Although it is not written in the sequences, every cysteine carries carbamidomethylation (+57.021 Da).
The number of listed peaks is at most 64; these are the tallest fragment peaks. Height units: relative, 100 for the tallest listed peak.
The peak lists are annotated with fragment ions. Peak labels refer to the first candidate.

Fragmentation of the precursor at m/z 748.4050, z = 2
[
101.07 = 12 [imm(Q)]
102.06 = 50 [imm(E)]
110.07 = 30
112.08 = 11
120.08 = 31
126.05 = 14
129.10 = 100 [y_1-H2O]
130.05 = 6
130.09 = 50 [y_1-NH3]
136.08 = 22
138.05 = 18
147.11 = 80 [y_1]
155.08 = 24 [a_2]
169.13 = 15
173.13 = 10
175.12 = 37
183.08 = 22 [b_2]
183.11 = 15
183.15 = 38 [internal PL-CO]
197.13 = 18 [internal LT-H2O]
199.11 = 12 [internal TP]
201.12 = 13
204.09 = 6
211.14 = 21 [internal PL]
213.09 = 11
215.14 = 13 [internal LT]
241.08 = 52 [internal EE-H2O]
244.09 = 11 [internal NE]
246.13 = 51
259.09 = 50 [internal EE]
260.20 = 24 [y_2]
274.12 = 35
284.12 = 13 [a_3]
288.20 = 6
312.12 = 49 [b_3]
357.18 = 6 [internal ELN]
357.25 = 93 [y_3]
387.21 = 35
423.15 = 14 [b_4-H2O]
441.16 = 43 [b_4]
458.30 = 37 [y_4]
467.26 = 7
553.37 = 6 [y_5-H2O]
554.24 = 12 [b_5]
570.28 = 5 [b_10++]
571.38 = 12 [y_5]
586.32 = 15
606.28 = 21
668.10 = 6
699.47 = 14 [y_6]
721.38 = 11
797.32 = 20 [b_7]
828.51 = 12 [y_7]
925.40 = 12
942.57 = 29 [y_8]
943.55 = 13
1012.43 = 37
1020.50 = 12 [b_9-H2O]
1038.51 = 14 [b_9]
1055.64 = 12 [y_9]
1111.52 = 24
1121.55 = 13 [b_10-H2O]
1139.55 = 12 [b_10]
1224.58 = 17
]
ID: [Gln->pyro-Glu]-QAEELNEKLTPLK [secure, 99%]
Modified residues: cyclisation to pyroglutamate on the N-terminus
Formula: C66H110N16O23
Calculated monoisotopic mass: 1494.7930 Da
Matched intensity: 65%
Protein's organism: Homo sapiens
Observed mass: 1494.795 Da
Order not shown by the fragments: Q1-A2

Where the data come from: The material is from Homo sapiens. The sample: material: peripheral blood mononuclear cells; treatment: untreated control; extract: nuclear proteins; method: Q Exactive LC-MS/MS. Proteolysis was carried out with trypsin. Peptide fragmentation: HCD.